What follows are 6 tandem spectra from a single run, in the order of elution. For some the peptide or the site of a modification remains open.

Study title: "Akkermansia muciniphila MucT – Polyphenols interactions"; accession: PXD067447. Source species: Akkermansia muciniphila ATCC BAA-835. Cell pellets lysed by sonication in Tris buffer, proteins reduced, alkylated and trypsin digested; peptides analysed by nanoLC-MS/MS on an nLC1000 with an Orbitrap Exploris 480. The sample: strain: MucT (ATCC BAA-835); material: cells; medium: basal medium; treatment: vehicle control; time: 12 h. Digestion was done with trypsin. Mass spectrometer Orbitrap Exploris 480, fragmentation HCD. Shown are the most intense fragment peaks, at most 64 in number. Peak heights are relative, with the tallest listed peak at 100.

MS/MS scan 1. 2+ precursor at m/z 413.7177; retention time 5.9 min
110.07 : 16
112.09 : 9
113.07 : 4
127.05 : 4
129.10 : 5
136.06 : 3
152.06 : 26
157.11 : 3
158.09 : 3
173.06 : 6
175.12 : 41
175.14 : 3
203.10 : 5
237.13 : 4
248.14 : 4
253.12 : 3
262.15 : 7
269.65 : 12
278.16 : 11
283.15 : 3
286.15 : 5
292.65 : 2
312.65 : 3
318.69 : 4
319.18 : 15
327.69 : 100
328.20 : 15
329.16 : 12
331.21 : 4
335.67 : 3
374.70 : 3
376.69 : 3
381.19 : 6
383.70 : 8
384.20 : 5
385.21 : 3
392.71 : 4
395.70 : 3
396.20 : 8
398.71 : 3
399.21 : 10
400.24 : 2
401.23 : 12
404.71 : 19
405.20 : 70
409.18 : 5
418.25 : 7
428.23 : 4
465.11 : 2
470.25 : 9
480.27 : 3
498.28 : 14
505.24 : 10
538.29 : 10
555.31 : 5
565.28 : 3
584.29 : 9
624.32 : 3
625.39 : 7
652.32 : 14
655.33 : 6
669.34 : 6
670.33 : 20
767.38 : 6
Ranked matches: unassigned

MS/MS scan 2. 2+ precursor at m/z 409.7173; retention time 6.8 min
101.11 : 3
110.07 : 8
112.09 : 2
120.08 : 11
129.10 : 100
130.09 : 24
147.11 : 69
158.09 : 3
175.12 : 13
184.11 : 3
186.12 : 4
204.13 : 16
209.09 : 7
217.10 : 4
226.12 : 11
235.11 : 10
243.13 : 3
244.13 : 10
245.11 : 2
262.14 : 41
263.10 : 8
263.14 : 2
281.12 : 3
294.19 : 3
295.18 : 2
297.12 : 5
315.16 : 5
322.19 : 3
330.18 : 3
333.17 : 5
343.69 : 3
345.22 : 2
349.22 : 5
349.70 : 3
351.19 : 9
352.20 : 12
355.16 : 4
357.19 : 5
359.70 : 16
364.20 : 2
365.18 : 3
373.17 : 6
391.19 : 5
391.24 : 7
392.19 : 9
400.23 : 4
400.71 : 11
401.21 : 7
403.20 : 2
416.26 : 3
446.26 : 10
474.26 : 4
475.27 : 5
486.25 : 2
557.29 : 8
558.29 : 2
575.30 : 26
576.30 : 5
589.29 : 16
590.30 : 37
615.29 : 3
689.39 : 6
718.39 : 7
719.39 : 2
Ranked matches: {"DKELEGK": 0.99}
Monoisotopic mass: 817.4181 Da | From protein: PDZ domain-containing protein (Amuc_2107, B2UPN8) | Residues the ladder does not order: none
Fragment annotation:
101.11 : 3 "imm. K"
110.07 : 8 "?"
112.09 : 2 "?"
120.08 : 11 "?"
129.10 : 100 "y(1)-H2O"
130.09 : 24 "y(1)-NH3"
147.11 : 69 "y(1)"
158.09 : 3 "?"
175.12 : 13 "?"
184.11 : 3 "?"
186.12 : 4 "y(2)-H2O"
204.13 : 16 "y(2)"
209.09 : 7 "?"
217.10 : 4 "?"
226.12 : 11 "b(2)-H2O"
235.11 : 10 "?"
243.13 : 3 "?"
244.13 : 10 "b(2)"
245.11 : 2 "?"
262.14 : 41 "?"
263.10 : 8 "?"
263.14 : 2 "?"
281.12 : 3 "?"
294.19 : 3 "?"
295.18 : 2 "?"
297.12 : 5 "?"
315.16 : 5 "y(3)-H2O"
322.19 : 3 "?"
330.18 : 3 "?"
333.17 : 5 "y(3)"
343.69 : 3 "y(6)-NH3++"
345.22 : 2 "?"
349.22 : 5 "?"
349.70 : 3 "?"
351.19 : 9 "?"
352.20 : 12 "y(6)++"
355.16 : 4 "b(3)-H2O"
357.19 : 5 "?"
359.70 : 16 "?"
364.20 : 2 "?"
365.18 : 3 "?"
373.17 : 6 "b(3)"
391.19 : 5 "?"
391.24 : 7 "?"
392.19 : 9 "?"
400.23 : 4 "?"
400.71 : 11 "prec-H2O++"
401.21 : 7 "prec-NH3++"
403.20 : 2 "?"
416.26 : 3 "?"
446.26 : 10 "y(4)"
474.26 : 4 "?"
475.27 : 5 "?"
486.25 : 2 "b(4)"
557.29 : 8 "y(5)-H2O"
558.29 : 2 "?"
575.30 : 26 "y(5)"
576.30 : 5 "?"
589.29 : 16 "?"
590.30 : 37 "?"
615.29 : 3 "b(5)"
689.39 : 6 "?"
718.39 : 7 "?"
719.39 : 2 "?"

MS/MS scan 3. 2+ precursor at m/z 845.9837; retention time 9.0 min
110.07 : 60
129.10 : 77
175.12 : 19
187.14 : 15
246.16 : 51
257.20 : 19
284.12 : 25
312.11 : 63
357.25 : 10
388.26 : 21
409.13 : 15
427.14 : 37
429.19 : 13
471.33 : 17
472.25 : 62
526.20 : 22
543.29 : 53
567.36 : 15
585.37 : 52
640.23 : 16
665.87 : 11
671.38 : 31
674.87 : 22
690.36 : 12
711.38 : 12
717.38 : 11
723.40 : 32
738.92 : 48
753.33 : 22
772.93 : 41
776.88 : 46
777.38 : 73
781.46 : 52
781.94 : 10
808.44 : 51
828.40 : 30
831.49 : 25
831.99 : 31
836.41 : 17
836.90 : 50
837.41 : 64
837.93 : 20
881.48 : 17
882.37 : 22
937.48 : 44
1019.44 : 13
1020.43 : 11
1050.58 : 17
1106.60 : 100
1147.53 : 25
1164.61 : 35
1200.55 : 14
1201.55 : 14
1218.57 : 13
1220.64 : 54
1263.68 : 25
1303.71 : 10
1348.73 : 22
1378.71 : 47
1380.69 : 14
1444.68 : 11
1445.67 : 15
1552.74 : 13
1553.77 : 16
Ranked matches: {"TIKKNPQGLAHDAAVK": 0.99}
Monoisotopic mass: 1689.9526 Da | From protein: Uncharacterized protein (Amuc_1473, B2UL22) | Residues the ladder does not order: T1-I2, P6-Q7, G8-L9, A10-D12
Fragment annotation:
110.07 : 60 "imm. H"
129.10 : 77 "y(1)-H2O"
175.12 : 19 "?"
187.14 : 15 "a(2)"
246.16 : 51 "?"
257.20 : 19 "?"
284.12 : 25 "?"
312.11 : 63 "?"
357.25 : 10 "?"
388.26 : 21 "y(4)"
409.13 : 15 "?"
427.14 : 37 "?"
429.19 : 13 "?"
471.33 : 17 "b(4)"
472.25 : 62 "?"
526.20 : 22 "?"
543.29 : 53 "?"
567.36 : 15 "b(5)-H2O"
585.37 : 52 "b(5)"
640.23 : 16 "?"
665.87 : 11 "y(13)-H2O++"
671.38 : 31 "?"
674.87 : 22 "y(13)++"
690.36 : 12 "?"
711.38 : 12 "y(7)"
717.38 : 11 "?"
723.40 : 32 "b(14)++"
738.92 : 48 "y(14)++"
753.33 : 22 "?"
772.93 : 41 "b(15)++"
776.88 : 46 "?"
777.38 : 73 "?"
781.46 : 52 "?"
781.94 : 10 "?"
808.44 : 51 "?"
828.40 : 30 "?"
831.49 : 25 "?"
831.99 : 31 "?"
836.41 : 17 "?"
836.90 : 50 "?"
837.41 : 64 "?"
837.93 : 20 "?"
881.48 : 17 "y(9)"
882.37 : 22 "?"
937.48 : 44 "?"
1019.44 : 13 "?"
1020.43 : 11 "?"
1050.58 : 17 "?"
1106.60 : 100 "y(11)"
1147.53 : 25 "?"
1164.61 : 35 "?"
1200.55 : 14 "?"
1201.55 : 14 "?"
1218.57 : 13 "?"
1220.64 : 54 "y(12)"
1263.68 : 25 "?"
1303.71 : 10 "b(12)"
1348.73 : 22 "y(13)"
1378.71 : 47 "?"
1380.69 : 14 "?"
1444.68 : 11 "?"
1445.67 : 15 "?"
1552.74 : 13 "?"
1553.77 : 16 "?"

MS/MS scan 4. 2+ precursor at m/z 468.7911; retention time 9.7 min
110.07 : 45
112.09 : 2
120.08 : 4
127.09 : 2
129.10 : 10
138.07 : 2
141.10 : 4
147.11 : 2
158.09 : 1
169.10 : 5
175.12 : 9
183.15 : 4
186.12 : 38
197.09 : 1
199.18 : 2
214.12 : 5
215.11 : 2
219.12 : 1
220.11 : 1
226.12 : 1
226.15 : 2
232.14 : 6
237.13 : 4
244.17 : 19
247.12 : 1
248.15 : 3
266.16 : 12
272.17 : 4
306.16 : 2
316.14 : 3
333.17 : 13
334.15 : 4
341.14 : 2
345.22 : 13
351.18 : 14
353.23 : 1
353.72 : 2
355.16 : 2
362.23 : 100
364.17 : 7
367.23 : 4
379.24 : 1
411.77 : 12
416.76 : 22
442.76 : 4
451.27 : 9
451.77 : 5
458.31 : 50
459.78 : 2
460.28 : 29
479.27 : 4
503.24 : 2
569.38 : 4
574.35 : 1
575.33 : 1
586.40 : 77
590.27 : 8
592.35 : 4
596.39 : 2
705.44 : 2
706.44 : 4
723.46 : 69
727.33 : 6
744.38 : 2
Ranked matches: {"NVHKLLGR": 0.99}
Monoisotopic mass: 935.5665 Da | From protein: DEAD-box ATP-dependent RNA helicase RhpA (Amuc_0015, B2UL73) | Residues the ladder does not order: none
Fragment annotation:
110.07 : 45 "imm. H"
112.09 : 2 "imm. R-NH3"
120.08 : 4 "?"
127.09 : 2 "?"
129.10 : 10 "?"
138.07 : 2 "?"
141.10 : 4 "?"
147.11 : 2 "?"
158.09 : 1 "y(1)-NH3"
169.10 : 5 "?"
175.12 : 9 "y(1)"
183.15 : 4 "?"
186.12 : 38 "a(2)"
197.09 : 1 "b(2)-NH3"
199.18 : 2 "?"
214.12 : 5 "b(2)"
215.11 : 2 "y(2)-NH3"
219.12 : 1 "?"
220.11 : 1 "?"
226.12 : 1 "?"
226.15 : 2 "?"
232.14 : 6 "y(2)"
237.13 : 4 "int(VH)"
244.17 : 19 "?"
247.12 : 1 "?"
248.15 : 3 "?"
266.16 : 12 "int(HK)"
272.17 : 4 "?"
306.16 : 2 "?"
316.14 : 3 "?"
333.17 : 13 "b(3)-H2O"
334.15 : 4 "b(3)-NH3"
341.14 : 2 "?"
345.22 : 13 "y(3)"
351.18 : 14 "b(3)"
353.23 : 1 "?"
353.72 : 2 "y(6)-NH3++"
355.16 : 2 "?"
362.23 : 100 "y(6)++"
364.17 : 7 "?"
367.23 : 4 "?"
379.24 : 1 "int(HKL)"
411.77 : 12 "y(7)++"
416.76 : 22 "?"
442.76 : 4 "?"
451.27 : 9 "?"
451.77 : 5 "?"
458.31 : 50 "y(4)"
459.78 : 2 "prec-H2O++"
460.28 : 29 "prec-NH3++"
479.27 : 4 "b(4)"
503.24 : 2 "?"
569.38 : 4 "y(5)-NH3"
574.35 : 1 "b(5)-H2O"
575.33 : 1 "b(5)-NH3"
586.40 : 77 "y(5)"
590.27 : 8 "?"
592.35 : 4 "b(5)"
596.39 : 2 "?"
705.44 : 2 "b(6)"
706.44 : 4 "y(6)-NH3"
723.46 : 69 "y(6)"
727.33 : 6 "?"
744.38 : 2 "?"

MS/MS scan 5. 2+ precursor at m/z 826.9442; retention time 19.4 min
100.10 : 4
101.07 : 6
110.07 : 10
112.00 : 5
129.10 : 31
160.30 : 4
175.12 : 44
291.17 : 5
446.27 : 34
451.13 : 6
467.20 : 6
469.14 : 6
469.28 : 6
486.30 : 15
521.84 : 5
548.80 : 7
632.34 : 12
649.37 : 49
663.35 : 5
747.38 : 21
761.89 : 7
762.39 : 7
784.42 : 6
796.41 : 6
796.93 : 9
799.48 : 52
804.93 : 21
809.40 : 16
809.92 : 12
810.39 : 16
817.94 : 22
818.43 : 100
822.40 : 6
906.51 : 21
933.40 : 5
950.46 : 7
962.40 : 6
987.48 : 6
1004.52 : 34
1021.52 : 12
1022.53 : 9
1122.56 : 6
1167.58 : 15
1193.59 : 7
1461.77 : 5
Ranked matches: {"IGGFTRDKEYPLTR": 0.90}
Monoisotopic mass: 1651.8682 Da | From protein: DNA topoisomerase (ATP-hydrolyzing) (Amuc_0128, B2ULS8) | Residues the ladder does not order: I1-R6, K8-E9, P11-T13
Fragment annotation:
100.10 : 4 "?"
101.07 : 6 "?"
110.07 : 10 "?"
112.00 : 5 "?"
129.10 : 31 "?"
160.30 : 4 "?"
175.12 : 44 "y(1)"
291.17 : 5 "?"
446.27 : 34 "?"
451.13 : 6 "?"
467.20 : 6 "?"
469.14 : 6 "?"
469.28 : 6 "y(4)-NH3"
486.30 : 15 "y(4)"
521.84 : 5 "?"
548.80 : 7 "?"
632.34 : 12 "b(6)"
649.37 : 49 "y(5)"
663.35 : 5 "?"
747.38 : 21 "b(7)"
761.89 : 7 "y(13)-NH3++"
762.39 : 7 "y(13)-NH3++ isotope"
784.42 : 6 "?"
796.41 : 6 "?"
796.93 : 9 "?"
799.48 : 52 "?"
804.93 : 21 "?"
809.40 : 16 "?"
809.92 : 12 "?"
810.39 : 16 "?"
817.94 : 22 "prec-H2O++"
818.43 : 100 "prec-NH3++"
822.40 : 6 "?"
906.51 : 21 "y(7)"
933.40 : 5 "?"
950.46 : 7 "?"
962.40 : 6 "?"
987.48 : 6 "?"
1004.52 : 34 "b(9)"
1021.52 : 12 "?"
1022.53 : 9 "?"
1122.56 : 6 "?"
1167.58 : 15 "b(10)"
1193.59 : 7 "?"
1461.77 : 5 "?"

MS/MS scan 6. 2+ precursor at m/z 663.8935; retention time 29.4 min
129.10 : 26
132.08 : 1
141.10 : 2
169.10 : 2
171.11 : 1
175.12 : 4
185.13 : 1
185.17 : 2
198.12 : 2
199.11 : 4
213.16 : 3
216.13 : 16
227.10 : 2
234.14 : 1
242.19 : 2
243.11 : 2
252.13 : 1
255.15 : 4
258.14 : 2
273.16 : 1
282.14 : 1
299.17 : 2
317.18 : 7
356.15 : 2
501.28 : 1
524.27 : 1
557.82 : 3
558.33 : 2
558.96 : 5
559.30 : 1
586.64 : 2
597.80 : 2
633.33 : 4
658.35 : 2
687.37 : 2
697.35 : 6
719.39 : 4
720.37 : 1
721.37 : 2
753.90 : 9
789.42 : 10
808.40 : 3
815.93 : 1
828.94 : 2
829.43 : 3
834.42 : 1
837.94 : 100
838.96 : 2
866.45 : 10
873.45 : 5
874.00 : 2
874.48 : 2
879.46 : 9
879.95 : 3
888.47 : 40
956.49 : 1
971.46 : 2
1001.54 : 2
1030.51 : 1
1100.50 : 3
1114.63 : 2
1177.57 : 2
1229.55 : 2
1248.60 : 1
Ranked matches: {"LVLKWEGPGLSK": 0.90}
Monoisotopic mass: 1325.7707 Da | From protein: Sulfatase (Amuc_0451, B2UNH7) | Residues the ladder does not order: L1-V2, G7-L10, S11-K12
Fragment annotation:
129.10 : 26 "y(1)-H2O"
132.08 : 1 "?"
141.10 : 2 "?"
169.10 : 2 "?"
171.11 : 1 "?"
175.12 : 4 "?"
185.13 : 1 "?"
185.17 : 2 "a(2)"
198.12 : 2 "?"
199.11 : 4 "?"
213.16 : 3 "b(2)"
216.13 : 16 "y(2)-H2O"
227.10 : 2 "?"
234.14 : 1 "y(2)"
242.19 : 2 "?"
243.11 : 2 "?"
252.13 : 1 "?"
255.15 : 4 "?"
258.14 : 2 "?"
273.16 : 1 "?"
282.14 : 1 "?"
299.17 : 2 "?"
317.18 : 7 "?"
356.15 : 2 "?"
501.28 : 1 "?"
524.27 : 1 "?"
557.82 : 3 "y(10)++"
558.33 : 2 "y(6)"
558.96 : 5 "?"
559.30 : 1 "?"
586.64 : 2 "?"
597.80 : 2 "?"
633.33 : 4 "?"
658.35 : 2 "?"
687.37 : 2 "y(7)"
697.35 : 6 "?"
719.39 : 4 "?"
720.37 : 1 "?"
721.37 : 2 "?"
753.90 : 9 "?"
789.42 : 10 "?"
808.40 : 3 "?"
815.93 : 1 "?"
828.94 : 2 "?"
829.43 : 3 "?"
834.42 : 1 "?"
837.94 : 100 "?"
838.96 : 2 "?"
866.45 : 10 "?"
873.45 : 5 "y(8)"
874.00 : 2 "?"
874.48 : 2 "?"
879.46 : 9 "?"
879.95 : 3 "?"
888.47 : 40 "?"
956.49 : 1 "?"
971.46 : 2 "?"
1001.54 : 2 "y(9)"
1030.51 : 1 "?"
1100.50 : 3 "?"
1114.63 : 2 "y(10)"
1177.57 : 2 "?"
1229.55 : 2 "?"
1248.60 : 1 "?"